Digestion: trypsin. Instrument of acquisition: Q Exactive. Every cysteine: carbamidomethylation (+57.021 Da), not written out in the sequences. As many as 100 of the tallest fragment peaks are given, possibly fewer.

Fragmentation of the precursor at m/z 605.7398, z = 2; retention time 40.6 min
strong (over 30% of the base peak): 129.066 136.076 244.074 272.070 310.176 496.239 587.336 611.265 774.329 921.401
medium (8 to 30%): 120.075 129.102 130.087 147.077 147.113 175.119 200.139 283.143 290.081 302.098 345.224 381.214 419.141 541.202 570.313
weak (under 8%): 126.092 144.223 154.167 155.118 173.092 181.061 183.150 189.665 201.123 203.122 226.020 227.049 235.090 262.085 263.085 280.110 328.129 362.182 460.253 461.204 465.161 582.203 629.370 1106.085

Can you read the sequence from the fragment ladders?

In neutral form, the 2+ precursor at m/z 605.7398 has a mass of 1209.465 Da.

Reading the y ions from the C-terminus, with water plus a proton (19.018) as the start:
y1 147.113: +128.095 = K
y2 310.176: +163.063 = Y
y3 381.214: +71.038 = A
y4 496.239: +115.025 = D
y5 611.265: +115.026 = D
y6 774.329: +163.064 = Y
y7 921.401: +147.072 = F
MH+ - last y ion: 289.07 = a mass that would fit C(+57.02) + E

Sequence with mass gaps: [289.07]FYDDAYK.

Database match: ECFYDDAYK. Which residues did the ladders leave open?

289.07 Da is EC[Carbamidomethyl], whose residues add up to 289.073.
The peptide's calculated mass is 1209.465 Da.

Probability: 99%
Annotation: 147.113 y1, 310.176 y2, 381.214 y3, 496.239 y4, 611.265 y5, 774.329 y6, 921.401 y7, 461.204 y7^2, 290.081 b2, 129.102 y1-H2O, 130.087 y1-NH3, 272.070 b2-H2O, 419.141 b3-H2O, 582.203 b4-H2O, 262.085 a2, 302.098 internal-DDA, 465.161 internal-YDDA, 136.076 Imm-Y